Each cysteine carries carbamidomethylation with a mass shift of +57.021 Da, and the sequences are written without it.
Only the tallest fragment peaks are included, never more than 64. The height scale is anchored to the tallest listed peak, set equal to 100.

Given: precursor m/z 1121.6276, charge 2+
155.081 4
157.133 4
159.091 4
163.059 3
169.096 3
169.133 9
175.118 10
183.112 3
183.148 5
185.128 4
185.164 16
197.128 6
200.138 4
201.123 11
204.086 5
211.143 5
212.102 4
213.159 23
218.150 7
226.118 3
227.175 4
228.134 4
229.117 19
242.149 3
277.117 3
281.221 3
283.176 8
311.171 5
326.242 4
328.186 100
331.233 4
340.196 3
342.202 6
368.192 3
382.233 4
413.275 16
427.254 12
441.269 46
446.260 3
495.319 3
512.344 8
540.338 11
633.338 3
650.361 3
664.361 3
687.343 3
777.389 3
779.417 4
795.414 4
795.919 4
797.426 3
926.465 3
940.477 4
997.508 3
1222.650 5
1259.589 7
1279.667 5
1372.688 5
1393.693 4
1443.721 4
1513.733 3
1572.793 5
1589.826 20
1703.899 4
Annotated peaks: 218.150 is y2+ +AK | 331.233 is y3+ +L | 446.260 is y4+ +D | 664.361 is y6+ +AF | 940.477 is y8+ +FE | 1222.650 is y11+ +PGK | 1279.667 is y12+ +G | 1393.693 is y13+ +N | 1589.826 is y15+ +PV | 795.414 is y15++ | 213.159 is b2+ +LV | 328.186 is b3+ +D | 441.269 is b4+ +L | 540.338 is b5+ +V | 200.138 is y2-H2O+ | 201.123 is y2-NH3+ | 1572.793 is y15-NH3+ | 185.164 is a2+ | 413.275 is a4+ | 512.344 is a5+ | 155.081 is int GP | 157.133 is int LA-CO | 169.133 is int PV-CO | 183.148 is int IP-CO | 185.128 is int LA | 197.128 is int PV | 211.143 is int IP | 212.102 is int GPG | 229.117 is int DL | 277.117 is int FE | 283.176 is int PGK | 311.171 is int PVN | 326.242 is int LVI | 340.196 is int GPGK | 368.192 is int PVNG | 427.254 is int VDLV | 795.919 is y15++ 13C
Matches:
- LVDLVIPVNGPGKFEAFDLAK | 0.99
Modifications: none
Molecular formula: C106H168N24O29
Calculated monoisotopic mass: 2241.2409 Da
Precursor error: -0.1 ppm
Explained intensity: 79%
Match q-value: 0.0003
Measured neutral mass: 2241.241 Da
Order taken from the database: L1-V2, P7-V8, P11-K13, F14-E15, A16-F17, A20-K21

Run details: Proteins were digested with trypsin. Fragmentation was carried out by HCD.